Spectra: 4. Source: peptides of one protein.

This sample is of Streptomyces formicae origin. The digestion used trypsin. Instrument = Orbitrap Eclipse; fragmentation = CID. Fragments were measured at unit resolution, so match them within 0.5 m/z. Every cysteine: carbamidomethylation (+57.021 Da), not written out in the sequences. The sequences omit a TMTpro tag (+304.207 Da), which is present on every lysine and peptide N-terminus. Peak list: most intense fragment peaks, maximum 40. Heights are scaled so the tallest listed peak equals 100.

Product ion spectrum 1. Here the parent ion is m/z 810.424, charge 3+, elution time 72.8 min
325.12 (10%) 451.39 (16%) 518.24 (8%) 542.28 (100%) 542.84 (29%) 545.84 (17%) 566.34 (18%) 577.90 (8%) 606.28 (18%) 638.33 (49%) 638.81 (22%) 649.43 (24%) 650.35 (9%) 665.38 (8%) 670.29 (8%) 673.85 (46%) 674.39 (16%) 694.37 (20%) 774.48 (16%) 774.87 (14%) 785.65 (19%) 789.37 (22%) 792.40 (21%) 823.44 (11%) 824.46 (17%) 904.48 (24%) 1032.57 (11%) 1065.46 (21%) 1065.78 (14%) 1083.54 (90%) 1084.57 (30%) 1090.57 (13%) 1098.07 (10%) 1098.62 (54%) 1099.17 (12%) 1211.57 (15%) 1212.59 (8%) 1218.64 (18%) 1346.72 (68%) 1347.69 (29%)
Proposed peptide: VLDSGQWQGAPYEQDK
Conf.: 99%
Peak identities:
mz,ion
451.39,y1
566.34,y2
694.37,y3
823.44,y4
1083.54,y6
542.28,y6++
577.90,y7++
1211.57,y8
606.28,y8++
670.29,y9++
904.48,b6
1090.57,b7
545.84,b7++
1218.64,b8
638.33,b9++
1346.72,b10
673.85,b10++
1065.46,y6-H2O
1084.57,y6 13C
1212.59,y8 13C
1347.69,b10 13C

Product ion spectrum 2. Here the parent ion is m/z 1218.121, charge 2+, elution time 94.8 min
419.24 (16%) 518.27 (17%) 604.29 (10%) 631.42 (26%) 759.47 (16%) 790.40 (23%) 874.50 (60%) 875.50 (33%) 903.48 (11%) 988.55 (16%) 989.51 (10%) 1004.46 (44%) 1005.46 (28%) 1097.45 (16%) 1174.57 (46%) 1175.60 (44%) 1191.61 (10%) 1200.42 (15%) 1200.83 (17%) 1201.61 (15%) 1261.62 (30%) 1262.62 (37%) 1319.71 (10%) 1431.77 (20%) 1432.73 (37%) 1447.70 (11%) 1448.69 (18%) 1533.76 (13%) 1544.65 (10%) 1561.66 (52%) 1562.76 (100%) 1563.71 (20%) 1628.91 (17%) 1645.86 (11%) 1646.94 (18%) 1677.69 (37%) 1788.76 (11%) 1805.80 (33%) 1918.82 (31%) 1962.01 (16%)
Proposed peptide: NVLQDNWSGITLWENADR
Conf.: 99%
Peak identities:
mz,ion
604.29,y5
790.40,y6
903.48,y7
1004.46,y8
1447.70,y12
1561.66,y13
419.24,b1
518.27,b2
631.42,b3
759.47,b4
874.50,b5
988.55,b6
1431.77,b10
1645.86,b12
1544.65,y13-NH3
1628.91,b12-NH3
1174.57,y10 or b7
1261.62,y11 or b8
875.50,b5 13C
989.51,b6 13C
1005.46,y8 13C

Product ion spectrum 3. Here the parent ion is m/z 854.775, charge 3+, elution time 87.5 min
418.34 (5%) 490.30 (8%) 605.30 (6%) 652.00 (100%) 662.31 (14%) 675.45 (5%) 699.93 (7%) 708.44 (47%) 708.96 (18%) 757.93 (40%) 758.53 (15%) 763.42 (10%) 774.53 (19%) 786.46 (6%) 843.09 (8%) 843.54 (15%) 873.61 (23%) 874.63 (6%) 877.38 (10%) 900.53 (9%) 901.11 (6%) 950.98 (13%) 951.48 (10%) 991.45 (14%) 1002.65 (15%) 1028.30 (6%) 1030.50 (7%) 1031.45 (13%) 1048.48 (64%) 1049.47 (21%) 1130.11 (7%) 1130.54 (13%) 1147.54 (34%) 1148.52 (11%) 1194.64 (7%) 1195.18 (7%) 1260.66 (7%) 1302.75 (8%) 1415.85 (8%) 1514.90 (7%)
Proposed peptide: ISGLVVEGNEIVGNNTGDWER
Conf.: 99%
Peak identities:
mz,ion
490.30,y3
605.30,y4
662.31,y5
763.42,y6
877.38,y7
991.45,y8
1048.48,y9
1147.54,y10
1260.66,y11
418.34,b1
675.45,b4
774.53,b5
873.61,b6
1002.65,b7
1302.75,b10
652.00,b10++
1415.85,b11
708.44,b11++
1514.90,b12
757.93,b12++
786.46,b13++
843.54,b14++
900.53,b15++
950.98,b16++
1130.11,b19++
1194.64,b20++
1030.50,y9-H2O
1031.45,y9-NH3
1028.30,b18-H2O++
874.63,b6 13C
1049.47,y9 13C
1148.52,y10 13C

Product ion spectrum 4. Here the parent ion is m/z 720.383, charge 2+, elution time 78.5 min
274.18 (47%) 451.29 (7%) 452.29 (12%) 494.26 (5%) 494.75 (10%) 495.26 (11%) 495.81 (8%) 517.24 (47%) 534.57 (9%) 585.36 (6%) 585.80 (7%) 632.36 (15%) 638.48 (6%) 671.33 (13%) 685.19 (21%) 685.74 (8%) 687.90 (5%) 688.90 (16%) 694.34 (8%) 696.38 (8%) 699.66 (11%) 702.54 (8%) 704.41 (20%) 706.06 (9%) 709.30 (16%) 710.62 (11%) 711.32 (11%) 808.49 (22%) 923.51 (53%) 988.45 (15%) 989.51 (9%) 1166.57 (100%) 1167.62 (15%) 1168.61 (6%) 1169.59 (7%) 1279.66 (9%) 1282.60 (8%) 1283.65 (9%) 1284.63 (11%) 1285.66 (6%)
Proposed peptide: FWAVDGADVR
Conf.: 99%
Peak identities:
mz,ion
274.18,y2
517.24,y5
632.36,y6
988.45,y9
494.75,y9++
452.29,b1
638.48,b2
709.30,b3
808.49,b4
923.51,b5
1166.57,b8
711.32,precursor-H2O++
989.51,y9 13C
1167.62,b8 13C

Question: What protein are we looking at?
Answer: Lipoprotein (KY5_0159c, A0A291Q0Z9).

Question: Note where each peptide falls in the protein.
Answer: ISGLVVEGNEIVGNNTGDWER (210-230), FWAVDGADVR (243-252), NVLQDNWSGITLWENADR (349-366), VLDSGQWQGAPYEQDK (484-499).

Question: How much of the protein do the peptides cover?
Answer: Out of 513 residues, 65; that is 13%.